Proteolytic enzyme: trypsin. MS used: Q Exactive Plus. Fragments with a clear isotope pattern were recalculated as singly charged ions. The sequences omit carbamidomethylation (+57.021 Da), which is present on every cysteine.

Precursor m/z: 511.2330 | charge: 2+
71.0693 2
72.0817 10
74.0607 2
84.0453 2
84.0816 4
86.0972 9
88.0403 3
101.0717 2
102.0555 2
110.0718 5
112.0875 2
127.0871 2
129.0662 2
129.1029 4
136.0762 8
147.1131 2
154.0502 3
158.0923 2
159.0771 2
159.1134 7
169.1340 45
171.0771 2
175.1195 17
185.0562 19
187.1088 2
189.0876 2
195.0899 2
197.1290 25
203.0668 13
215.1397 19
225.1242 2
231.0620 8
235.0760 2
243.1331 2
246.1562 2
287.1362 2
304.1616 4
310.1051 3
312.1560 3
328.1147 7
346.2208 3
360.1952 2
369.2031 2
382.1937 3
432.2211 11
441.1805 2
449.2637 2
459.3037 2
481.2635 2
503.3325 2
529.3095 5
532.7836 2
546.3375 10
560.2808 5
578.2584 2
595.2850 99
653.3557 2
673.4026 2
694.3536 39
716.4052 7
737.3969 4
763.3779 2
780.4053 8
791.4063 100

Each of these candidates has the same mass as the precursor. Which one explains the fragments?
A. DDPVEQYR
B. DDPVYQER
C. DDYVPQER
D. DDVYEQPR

B
b and y ions with a match: 6 for A, 8 for B, 5 for C and 3 for D.

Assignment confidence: 99%
Fragment assignments:
immonium V	72.08
immonium E-H2O	84.05
a1	88.04
immonium Q	101.07
immonium E	102.06
immonium R-NH3	112.09
immonium Y	136.08
y1-NH3	158.09
PV-CO internal	169.13
y1	175.12
PV internal	197.13
a2	203.07
b2	231.06
y2-NH3	287.14
y2	304.16
b3-H2O	310.11
DPV internal	312.16
b3	328.11
PVY internal	360.20
y3	432.22
y4-NH3	578.26
y4	595.29
y5	694.35
y6	791.41